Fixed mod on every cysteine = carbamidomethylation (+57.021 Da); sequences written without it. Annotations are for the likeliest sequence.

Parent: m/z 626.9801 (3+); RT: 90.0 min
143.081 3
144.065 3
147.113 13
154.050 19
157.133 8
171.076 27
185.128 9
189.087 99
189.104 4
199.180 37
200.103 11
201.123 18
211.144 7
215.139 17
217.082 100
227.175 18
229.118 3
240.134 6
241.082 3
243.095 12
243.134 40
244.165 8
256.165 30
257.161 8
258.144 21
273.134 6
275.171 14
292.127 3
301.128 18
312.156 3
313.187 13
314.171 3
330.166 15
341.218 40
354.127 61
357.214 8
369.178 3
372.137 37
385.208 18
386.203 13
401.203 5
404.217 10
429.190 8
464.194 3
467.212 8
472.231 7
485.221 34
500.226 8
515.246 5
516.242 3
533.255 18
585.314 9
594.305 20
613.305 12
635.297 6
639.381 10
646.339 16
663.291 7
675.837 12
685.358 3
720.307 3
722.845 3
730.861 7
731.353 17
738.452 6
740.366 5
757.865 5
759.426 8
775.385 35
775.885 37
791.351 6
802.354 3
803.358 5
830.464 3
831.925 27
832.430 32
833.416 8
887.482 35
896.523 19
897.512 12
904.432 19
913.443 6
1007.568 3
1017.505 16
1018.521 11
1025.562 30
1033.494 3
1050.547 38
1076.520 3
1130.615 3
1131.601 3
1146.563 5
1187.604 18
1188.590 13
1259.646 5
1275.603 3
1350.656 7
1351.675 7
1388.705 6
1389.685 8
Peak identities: y1 = 147.113, y2 = 275.171, y3 = 404.217, y4 = 533.255, y5 = 646.339, y6 = 759.426, y7 = 830.464, y8 = 887.482, y9 = 1050.547, y10 = 1187.604, y10^2 = 594.305, y11 = 1350.656, y11^2 = 675.837, y13^2 = 775.385, y14^2 = 831.925, b2 = 217.082, b3 = 330.166, b4 = 401.203, y2-H2O = 257.161, y2-NH3 = 258.144, y3-H2O = 386.203, y4-H2O = 515.246, y12-H2O^2 = 730.861, y12-NH3^2 = 731.353, b3-H2O = 312.156, a2 = 189.087, internal-YGA = 292.127, internal-LAQ = 313.187, internal-ELA = 314.171, internal-QYH = 429.190, internal-YHY = 464.194, internal-AQYH = 500.226, y13^2+i = 775.885, y14^2+i = 832.430
Likeliest peptide: SELAQYHYGALLEEQK
Match probability: 0.99
Modifications: none
Theoretical neutral mass: 1877.9159 Da
Mass error: +1.3 ppm
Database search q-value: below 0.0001
Protein: O-linked GlcNAc transferase (B9G79_00515, A0A1Z3N3U7)
Location: 343-358
Taxon: Bdellovibrio bacteriovorus
Observed mass: 1877.918 Da
Order not fixed by the main ion series: S1-E2
Another precursor seems to contribute: ILEGTVANLPPK, charge 2, m/z 626.37; its peaks: b2 = 227.175, y2 = 244.165, y3 = 341.218, y6 = 639.381, y7 = 738.452, y9 = 896.523, y10 = 1025.562

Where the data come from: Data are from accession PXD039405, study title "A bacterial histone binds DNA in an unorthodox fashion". Conditions of this sample: organism: Bdellovibrio bacteriovorus; material: cells; extract: whole cell extract; method: Q Exactive, HCD, 120 min gradient. Proteolysis was carried out with trypsin. The method of fragmentation was HCD.